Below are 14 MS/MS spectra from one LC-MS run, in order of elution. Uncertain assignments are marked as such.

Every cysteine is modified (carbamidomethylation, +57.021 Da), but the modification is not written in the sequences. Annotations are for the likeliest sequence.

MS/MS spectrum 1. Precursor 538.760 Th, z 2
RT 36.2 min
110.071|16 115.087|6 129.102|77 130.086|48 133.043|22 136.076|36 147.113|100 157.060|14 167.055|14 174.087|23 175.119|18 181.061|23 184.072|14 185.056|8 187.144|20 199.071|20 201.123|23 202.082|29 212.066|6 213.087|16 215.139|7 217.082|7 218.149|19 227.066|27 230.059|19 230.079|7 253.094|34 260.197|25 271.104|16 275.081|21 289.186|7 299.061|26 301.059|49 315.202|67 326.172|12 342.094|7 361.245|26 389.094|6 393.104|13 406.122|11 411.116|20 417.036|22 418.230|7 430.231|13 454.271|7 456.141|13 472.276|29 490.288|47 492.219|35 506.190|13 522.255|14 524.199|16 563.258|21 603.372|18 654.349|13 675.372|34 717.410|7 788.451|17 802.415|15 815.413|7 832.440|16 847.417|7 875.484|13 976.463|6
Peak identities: 147.113 y1 +K, 260.197 y2 +I, 361.245 y3 +T, 490.288 y4 +E, 603.372 y5 +I, 717.410 y6 +N, 832.440 y7 +D, 129.102 y1-H2O, 130.086 y1-NH3, 472.276 y4-H2O, 815.413 y7-NH3, 227.066 b2-H2O, 342.094 b3-H2O, 456.141 b4-H2O, 217.082 a2
Likeliest peptide: EDDNIETIK, confident, 99%
Probably mixed in: CNMQIDPAK/2 at m/z 538.75, with 218.149 y2, 275.081 b2, 315.202 y3, 406.122 b3, 430.231 y4, 802.415 y7

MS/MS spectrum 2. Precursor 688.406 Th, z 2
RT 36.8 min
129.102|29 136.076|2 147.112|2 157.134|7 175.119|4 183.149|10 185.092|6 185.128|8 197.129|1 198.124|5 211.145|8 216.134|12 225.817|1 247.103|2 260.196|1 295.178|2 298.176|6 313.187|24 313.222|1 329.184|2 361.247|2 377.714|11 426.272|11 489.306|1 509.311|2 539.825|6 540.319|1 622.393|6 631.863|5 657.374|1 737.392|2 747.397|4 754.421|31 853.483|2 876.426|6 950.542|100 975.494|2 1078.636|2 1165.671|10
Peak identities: 147.112 y1 +K, 260.196 y2 +I, 950.542 y8, 313.187 b4, 426.272 b5 +I, 295.178 b4-H2O, 129.102 a2, 136.076 imm. Y
Likeliest peptide: VGGVIGRKGEYIK, likely, 65%; or other, unlikely, 35%
Probably mixed in: LAAASKDESSQVEEEQTLK/3 at m/z 688.34, with 185.128 b2, 361.247 y3, 489.306 y4, 876.426 y7, 975.494 y8

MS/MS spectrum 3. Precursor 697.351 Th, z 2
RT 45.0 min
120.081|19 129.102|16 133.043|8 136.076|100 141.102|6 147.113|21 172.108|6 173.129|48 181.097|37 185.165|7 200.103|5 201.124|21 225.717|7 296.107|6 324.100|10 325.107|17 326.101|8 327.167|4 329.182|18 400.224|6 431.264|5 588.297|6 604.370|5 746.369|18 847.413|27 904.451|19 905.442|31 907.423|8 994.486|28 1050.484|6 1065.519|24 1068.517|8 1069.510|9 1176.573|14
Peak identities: -
Likeliest peptide: no confident match

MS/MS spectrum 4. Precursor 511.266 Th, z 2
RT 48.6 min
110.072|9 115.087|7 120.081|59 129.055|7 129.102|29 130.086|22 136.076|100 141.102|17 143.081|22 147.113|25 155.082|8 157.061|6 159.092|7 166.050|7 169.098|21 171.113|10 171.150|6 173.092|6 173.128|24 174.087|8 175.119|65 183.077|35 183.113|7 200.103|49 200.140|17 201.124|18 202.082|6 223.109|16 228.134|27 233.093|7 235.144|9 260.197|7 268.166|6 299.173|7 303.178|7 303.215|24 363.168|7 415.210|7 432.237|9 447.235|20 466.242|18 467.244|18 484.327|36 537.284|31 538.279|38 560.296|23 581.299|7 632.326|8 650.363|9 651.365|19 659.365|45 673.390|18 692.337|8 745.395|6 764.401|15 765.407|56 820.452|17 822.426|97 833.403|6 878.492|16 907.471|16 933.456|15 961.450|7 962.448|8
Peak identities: 175.119 y1 +R, 432.237 y3 +WA, 560.296 y4 +Q, 659.365 y5 +V, 822.426 y6 +Y, 200.103 b2 +AQ, 363.168 b3 +Y, 415.210 y3-NH3, 933.456 y7-NH3, 183.077 b2-NH3, 136.076 imm. Y, 159.092 imm. W
Likeliest peptide: AQYVQWAR, probable, 85%; or other, unlikely, 15%

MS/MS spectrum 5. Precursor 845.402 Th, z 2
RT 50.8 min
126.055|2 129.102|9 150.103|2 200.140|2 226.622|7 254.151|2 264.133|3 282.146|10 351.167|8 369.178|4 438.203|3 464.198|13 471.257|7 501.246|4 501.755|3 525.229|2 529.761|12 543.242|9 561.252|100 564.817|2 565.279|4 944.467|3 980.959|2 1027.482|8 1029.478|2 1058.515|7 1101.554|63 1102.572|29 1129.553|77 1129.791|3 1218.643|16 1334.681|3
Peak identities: -
Likeliest peptide: no confident match

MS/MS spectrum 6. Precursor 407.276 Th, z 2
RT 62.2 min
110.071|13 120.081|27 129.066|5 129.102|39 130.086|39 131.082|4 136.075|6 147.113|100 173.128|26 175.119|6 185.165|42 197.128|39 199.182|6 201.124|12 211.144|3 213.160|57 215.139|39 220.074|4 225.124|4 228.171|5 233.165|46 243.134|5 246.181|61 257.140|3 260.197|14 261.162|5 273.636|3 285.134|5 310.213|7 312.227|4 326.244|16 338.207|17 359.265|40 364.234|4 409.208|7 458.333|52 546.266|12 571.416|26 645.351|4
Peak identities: 147.113 y1 +K, 246.181 y2 +V, 359.265 y3 +I, 458.333 y4 +V, 571.416 y5 +I, 243.134 b2 +EL, 129.102 y1-H2O, 130.086 y1-NH3, 228.171 y2-H2O, 225.124 b2-H2O, 338.207 b3-H2O, 215.139 a2, 185.165 internal IV-CO, 213.160 internal IV, 312.227 internal VIV, 326.244 internal LIV
Likeliest peptide: ELIVIVK, probable, 95%

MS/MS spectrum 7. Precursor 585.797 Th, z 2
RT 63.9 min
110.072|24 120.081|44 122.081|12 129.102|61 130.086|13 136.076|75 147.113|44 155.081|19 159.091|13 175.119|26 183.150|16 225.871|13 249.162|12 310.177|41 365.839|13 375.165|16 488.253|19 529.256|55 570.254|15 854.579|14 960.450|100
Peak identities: 147.113 y1 +K, 310.177 y2 +Y, 570.254 y4 +ME, 960.450 y8, 529.256 y9 2+ +P, 488.253 b5, 129.102 y1-H2O, 130.086 y1-NH3, 183.150 a2, 155.081 internal PG, 375.165 internal PGGY, 136.076 imm. Y
Likeliest peptide: LPGGYIMEYK, confident, 98%

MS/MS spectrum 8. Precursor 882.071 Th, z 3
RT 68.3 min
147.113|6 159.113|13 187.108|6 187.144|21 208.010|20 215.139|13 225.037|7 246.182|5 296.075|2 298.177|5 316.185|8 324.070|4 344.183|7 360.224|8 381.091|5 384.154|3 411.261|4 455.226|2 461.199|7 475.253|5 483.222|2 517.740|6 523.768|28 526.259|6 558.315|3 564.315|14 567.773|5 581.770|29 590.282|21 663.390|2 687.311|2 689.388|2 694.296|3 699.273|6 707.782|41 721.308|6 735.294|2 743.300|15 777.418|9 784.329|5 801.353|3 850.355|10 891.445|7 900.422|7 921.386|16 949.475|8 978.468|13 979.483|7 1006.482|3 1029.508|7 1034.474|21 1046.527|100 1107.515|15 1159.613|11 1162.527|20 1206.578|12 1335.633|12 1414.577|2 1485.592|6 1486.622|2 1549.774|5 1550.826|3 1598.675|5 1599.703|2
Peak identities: -
Likeliest peptide: no reliable match

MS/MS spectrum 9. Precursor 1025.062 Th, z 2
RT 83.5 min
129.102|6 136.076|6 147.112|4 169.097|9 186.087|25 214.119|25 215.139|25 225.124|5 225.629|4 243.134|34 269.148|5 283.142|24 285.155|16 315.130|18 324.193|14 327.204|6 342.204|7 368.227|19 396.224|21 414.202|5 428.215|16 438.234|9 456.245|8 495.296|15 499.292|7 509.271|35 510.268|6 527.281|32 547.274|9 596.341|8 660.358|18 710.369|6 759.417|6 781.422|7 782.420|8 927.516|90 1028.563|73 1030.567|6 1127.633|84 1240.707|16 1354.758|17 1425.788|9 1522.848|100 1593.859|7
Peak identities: 147.112 y1 +K, 547.274 y5, 660.358 y6 +L, 759.417 y7 +V, 927.516 y9 +PA, 1028.563 y10 +T, 1127.633 y11 +V, 1240.707 y12 +I, 1354.758 y13 +N, 1425.788 y14 +A, 1522.848 y15 +P, 243.134 b2 +EL, 342.204 b3 +V, 456.245 b4 +N, 527.281 b5 +A, 129.102 y1-H2O, 225.124 b2-H2O, 324.193 b3-H2O, 438.234 b4-H2O, 509.271 b5-H2O, 215.139 a2, 169.097 internal AP, 186.087 internal NA, 214.119 internal VN, 283.142 internal NAP, 285.155 internal VNA, 327.204 internal LVN, 396.224 internal PANI, 495.296 internal PANIV, 596.341 internal PANIVT
Likeliest peptide: ELVNAPANIVTPAVLAEEAK, confident, 99%

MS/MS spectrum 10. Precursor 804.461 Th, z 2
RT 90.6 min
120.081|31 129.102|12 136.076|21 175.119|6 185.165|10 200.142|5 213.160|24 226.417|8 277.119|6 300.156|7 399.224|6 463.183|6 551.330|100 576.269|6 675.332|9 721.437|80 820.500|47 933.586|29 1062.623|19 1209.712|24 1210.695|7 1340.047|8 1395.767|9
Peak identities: -
Likeliest peptide: not identified

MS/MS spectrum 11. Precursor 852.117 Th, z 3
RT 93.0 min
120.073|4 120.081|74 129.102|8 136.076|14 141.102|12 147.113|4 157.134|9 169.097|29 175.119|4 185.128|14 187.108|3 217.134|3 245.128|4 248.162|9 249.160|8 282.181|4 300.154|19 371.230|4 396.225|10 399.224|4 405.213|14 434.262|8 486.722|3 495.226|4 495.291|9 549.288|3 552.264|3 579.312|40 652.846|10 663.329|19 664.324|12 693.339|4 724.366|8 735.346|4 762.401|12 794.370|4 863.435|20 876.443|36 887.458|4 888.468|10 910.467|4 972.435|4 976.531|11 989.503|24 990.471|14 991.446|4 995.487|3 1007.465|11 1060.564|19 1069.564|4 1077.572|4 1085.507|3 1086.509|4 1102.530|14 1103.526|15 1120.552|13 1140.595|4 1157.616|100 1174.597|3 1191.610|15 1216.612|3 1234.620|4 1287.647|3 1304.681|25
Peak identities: -
Likeliest peptide: no peptide assigned

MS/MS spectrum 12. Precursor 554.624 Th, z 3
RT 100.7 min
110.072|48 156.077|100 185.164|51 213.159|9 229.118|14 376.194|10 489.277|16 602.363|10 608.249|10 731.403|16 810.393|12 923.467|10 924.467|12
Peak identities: 376.194 y3 +NSR, 489.277 y4 +L, 602.363 y5 +L, 731.403 y6 +E, 608.249 b5
Likeliest peptide: CVNYAPIIELLNSR, probable, 90%

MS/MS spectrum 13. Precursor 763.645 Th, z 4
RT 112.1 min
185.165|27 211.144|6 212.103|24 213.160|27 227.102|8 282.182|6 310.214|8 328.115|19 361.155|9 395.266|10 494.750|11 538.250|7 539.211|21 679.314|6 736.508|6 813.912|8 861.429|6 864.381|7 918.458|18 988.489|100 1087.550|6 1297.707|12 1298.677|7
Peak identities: -
Likeliest peptide: unidentified

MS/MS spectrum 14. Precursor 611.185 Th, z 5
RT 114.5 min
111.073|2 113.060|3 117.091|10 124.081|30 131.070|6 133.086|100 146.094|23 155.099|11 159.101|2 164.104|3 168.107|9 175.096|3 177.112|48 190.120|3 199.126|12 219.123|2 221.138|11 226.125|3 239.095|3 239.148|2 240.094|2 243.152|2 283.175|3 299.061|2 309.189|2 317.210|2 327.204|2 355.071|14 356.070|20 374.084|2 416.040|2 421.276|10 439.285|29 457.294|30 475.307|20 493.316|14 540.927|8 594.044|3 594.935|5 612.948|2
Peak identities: -
Likeliest peptide: none found

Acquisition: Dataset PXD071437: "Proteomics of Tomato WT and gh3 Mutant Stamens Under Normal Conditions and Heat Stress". Species: Solanum lycopersicum. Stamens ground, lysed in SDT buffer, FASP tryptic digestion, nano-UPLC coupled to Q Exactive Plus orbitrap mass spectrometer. Sample details: strain: Micro-Tom; material: stamens from 10 mm floral buds. The proteins underwent trypsin digestion.